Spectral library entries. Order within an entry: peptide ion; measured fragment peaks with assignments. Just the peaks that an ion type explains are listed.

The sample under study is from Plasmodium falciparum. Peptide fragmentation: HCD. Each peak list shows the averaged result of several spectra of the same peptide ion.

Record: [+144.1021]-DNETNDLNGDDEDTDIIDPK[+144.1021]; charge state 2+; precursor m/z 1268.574
1060.453 (2) b8
833.328 (16) b6
816.304 (3) b6-NH3
815.317 (2) b6-H2O
719.295 (1) b5 M+1
718.302 (4) b5
701.275 (1) b5-NH3
700.291 (1) b5-H2O
604.260 (3) b4
586.250 (3) b4-H2O
503.285 (1) y3
503.213 (10) b3
475.219 (4) a3
388.260 (100) y2
374.172 (4) b2
370.250 (3) y2-H2O
291.209 (20) y1
260.130 (5) b1
245.071 (2) DE internal
244.088 (3) NE internal
228.129 (1) LN internal
226.077 (2) NE-H2O internal
216.093 (1) TN internal
145.105 (7) tag ion
Match confidence: 0.99

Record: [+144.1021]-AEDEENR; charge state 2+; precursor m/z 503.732
791.315 (66) y6
718.300 (49) b5
662.272 (37) y5
589.259 (37) b4
547.247 (86) y4
495.217 (24) precursor-NH3²⁺
494.728 (13) precursor-H2O²⁺
460.215 (63) b3
418.203 (27) y3
345.188 (12) b2
289.162 (100) y2
272.135 (33) y2-NH3
188.152 (27) a1
175.119 (69) y1
158.092 (13) y1-NH3
145.109 (24) tag ion
Match confidence: 0.99

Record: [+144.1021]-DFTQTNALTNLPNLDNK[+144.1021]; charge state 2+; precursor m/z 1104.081
1363.703 (3) b11
1285.723 (4) y10
1233.596 (3) b10-NH3
1172.640 (10) y9
1136.567 (3) b9
1118.559 (3) b9-H2O
1095.569 (4) precursor-NH3²⁺
1071.591 (7) y8
1054.562 (2) y8-NH3
1035.524 (10) b8
1018.498 (3) b8-NH3
1007.527 (2) a8
957.549 (13) y7
922.440 (39) b7
905.415 (5) b7-NH3
904.428 (4) b7-H2O
894.442 (3) a7
851.402 (29) b6
844.465 (100) y6
834.382 (6) b6-NH3
833.392 (9) b6-H2O
827.440 (15) y6-NH3
826.454 (7) y6-H2O
823.406 (4) a6
747.412 (7) y5
737.359 (11) b5
730.385 (4) y5-NH3
719.348 (17) b5-H2O
709.365 (2) a5
636.311 (38) b4
633.370 (13) y4
618.300 (17) b4-H2O
608.316 (8) a4
554.257 (3) PNLDN internal
520.285 (24) y3
508.252 (16) b3
503.258 (3) y3-NH3
502.273 (3) y3-H2O
490.242 (36) b3-H2O
480.257 (7) a3
440.214 (6) PNLD internal
407.204 (16) b2
405.258 (90) y2
388.231 (19) y2-NH3
387.248 (3) y2-H2O
379.210 (6) a2
329.182 (3) LTN internal
325.187 (4) NLP internal
311.172 (2) LTN-H2O internal
291.215 (37) y1
287.135 (3) TNA internal
260.136 (30) b1
230.113 (4) TQ internal
228.134 (6) NL internal
216.098 (6) TN internal
212.103 (9) PN internal
186.087 (2) NA internal
145.109 (17) tag ion
Match confidence: 0.99